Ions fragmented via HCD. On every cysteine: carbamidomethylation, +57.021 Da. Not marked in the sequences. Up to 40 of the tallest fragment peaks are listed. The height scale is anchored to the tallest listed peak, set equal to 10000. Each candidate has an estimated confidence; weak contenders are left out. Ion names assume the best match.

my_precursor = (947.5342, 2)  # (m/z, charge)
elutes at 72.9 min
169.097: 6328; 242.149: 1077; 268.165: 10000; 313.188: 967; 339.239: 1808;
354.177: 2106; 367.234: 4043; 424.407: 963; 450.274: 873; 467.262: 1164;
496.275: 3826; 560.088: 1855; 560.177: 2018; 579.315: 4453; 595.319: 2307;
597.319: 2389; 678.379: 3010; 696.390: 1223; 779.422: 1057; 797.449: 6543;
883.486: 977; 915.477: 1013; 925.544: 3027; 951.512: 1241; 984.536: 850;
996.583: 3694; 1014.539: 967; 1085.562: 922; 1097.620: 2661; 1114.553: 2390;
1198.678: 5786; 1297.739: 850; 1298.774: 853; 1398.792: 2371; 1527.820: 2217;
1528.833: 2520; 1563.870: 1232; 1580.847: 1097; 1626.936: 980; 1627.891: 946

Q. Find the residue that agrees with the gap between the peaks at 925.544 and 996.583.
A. The two peaks differ by 71.039; this matches alanine (A), residue mass 71.037.

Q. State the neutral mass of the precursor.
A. That works out to 1893.054 Da: (m/z − 1.00728) × 2.

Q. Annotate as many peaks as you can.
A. 925.544 = y8; 996.583 = y9 +A; 1198.678 = y11 +TT; 1297.739 = y12 +V; 1398.792 = y13 +T; 169.097 = b2 +PA; 268.165 = b3 +V; 367.234 = b4 +V; 496.275 = b5 +E; 597.319 = b6 +T; 696.390 = b7 +V; 1097.620 = b11; 1563.870 = b15; 313.188 = y3-18; 579.315 = b6-18; 678.379 = b7-18; 779.422 = b8-18; 951.512 = b10-18; 339.239 = a4; 242.149 = int(QI); 354.177 = int(PQQ); 467.262 = int(PQQI); 595.319 = int(PQQIQ)

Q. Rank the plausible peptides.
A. PAVVETVTTAKPQQIQAL
Assignment confidence: 99%
Not ruled out: nothing close

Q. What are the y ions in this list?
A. y8, y9, y11, y12 and y13.

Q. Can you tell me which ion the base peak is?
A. At m/z 268.165: b3, corresponding to the first 3 residues (PAV), charge 1+.

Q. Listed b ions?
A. b2, b3, b4, b5, b6, b7, b11 and b15.

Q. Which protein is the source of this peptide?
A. Methionine--tRNA ligase, cytoplasmic (MARS1, P56192), residues 828 to 845.